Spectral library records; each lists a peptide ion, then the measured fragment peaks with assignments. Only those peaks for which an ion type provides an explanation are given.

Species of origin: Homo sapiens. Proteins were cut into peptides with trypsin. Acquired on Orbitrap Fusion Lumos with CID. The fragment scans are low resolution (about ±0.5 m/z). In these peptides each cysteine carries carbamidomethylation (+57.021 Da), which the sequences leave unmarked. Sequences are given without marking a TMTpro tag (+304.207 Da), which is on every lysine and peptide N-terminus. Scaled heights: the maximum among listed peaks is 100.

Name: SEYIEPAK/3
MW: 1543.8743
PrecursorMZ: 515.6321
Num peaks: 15
310.39 100 y3(2+)
374.81 14 y4(2+)
399.38 14 b4(2+)
451.38 10 y1
452.30 2 y1 iso1
463.83 50 b5(2+)
509.62 8 precursor-H2O(3+)
522.37 5 y2
619.50 28 y3
620.45 4 y3 iso1
684.31 4 b3
685.19 2 b3 iso1
797.46 10 b4
798.45 1 b4 iso1
926.59 43 b5
Probability: 98%

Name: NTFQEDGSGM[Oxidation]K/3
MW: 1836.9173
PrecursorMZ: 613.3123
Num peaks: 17
328.31 4 y3(2+)
434.33 18 y1-NH3
435.44 5 y1-NH3 iso1
451.30 14 y1
452.31 2 y1 iso1
548.91 5 b7(2+)
578.20 100 y8-NH3(2+)
586.19 4 y8(2+)
592.03 17 b8(2+)
598.30 2 y2
607.32 16 precursor-H2O(3+)
620.77 2 b9(2+)
655.30 5 y3
667.46 3 b3
668.45 1 b3 iso1
685.30 9 b10-H2O(2+)
694.36 9 b10(2+)
Probability: 99%

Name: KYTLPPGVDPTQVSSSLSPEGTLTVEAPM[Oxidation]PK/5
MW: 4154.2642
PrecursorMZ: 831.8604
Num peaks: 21
396.92 38 y4(2+)
451.29 4 y1
548.42 31 y2
549.46 4 y2 iso1
558.04 55 b4(2+)
654.89 8 b6(2+)
732.90 22 b8(2+) or y11(2+)
790.92 13 b9(2+)
792.33 31 y4
793.50 12 y4 iso1
845.64 100 y13(2+) or y5-H2O
889.20 74 y14(2+)
945.76 12 y15(2+)
989.10 7 y16(2+)
992.44 4 y6
1001.45 10 b3
1002.61 5 b3 iso1
1003.35 13 b13(2+)
1032.63 5 y17(2+)
1046.68 8 b14(2+)
1233.78 10 b18(2+)
Probability: 99%

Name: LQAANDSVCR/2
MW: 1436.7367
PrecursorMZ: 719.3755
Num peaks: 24
390.39 9 a1
418.31 43 b1
419.27 11 b1 iso1
521.28 100 y4
522.33 3 y4 iso1
546.47 24 b2
617.48 9 b3
618.48 3 b3 iso1
710.67 75 precursor-H2O(2+)
750.38 5 y6
804.40 4 y7-NH3
821.55 11 y7
875.37 3 y8-NH3
892.45 19 y8
917.49 74 b6
918.32 7 b6 iso1
1002.36 5 y9-H2O
1003.46 11 y9-NH3
1004.36 5 y9-NH3 iso1
1020.44 32 y9
1021.42 3 y9 iso1
1103.71 7 b8
1263.64 8 b9
1264.59 3 b9 iso1
Probability: 99%